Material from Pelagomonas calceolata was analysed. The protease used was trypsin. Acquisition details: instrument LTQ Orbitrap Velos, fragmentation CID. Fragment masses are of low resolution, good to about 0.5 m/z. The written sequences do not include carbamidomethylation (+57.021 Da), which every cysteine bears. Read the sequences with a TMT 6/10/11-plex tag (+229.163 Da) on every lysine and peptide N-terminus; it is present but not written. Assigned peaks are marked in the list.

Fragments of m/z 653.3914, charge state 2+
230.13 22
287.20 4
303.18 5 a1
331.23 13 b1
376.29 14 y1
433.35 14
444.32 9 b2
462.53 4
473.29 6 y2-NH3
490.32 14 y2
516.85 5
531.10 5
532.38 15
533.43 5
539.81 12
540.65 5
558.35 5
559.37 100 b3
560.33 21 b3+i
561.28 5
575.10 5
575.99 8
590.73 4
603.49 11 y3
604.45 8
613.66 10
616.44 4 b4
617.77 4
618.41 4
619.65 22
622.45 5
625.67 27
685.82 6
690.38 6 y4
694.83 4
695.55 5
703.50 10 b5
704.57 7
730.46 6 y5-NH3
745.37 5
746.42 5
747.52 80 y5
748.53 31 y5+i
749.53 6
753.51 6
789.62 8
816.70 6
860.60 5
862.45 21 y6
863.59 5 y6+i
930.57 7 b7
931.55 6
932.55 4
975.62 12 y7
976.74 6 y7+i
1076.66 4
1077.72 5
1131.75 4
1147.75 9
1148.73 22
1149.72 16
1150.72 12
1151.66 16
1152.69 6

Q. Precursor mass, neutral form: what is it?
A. 1304.768 Da, obtained as 2 × (m/z − 1.00728).

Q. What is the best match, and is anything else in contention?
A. TLDGSLNK
Conf.: very strong, 99%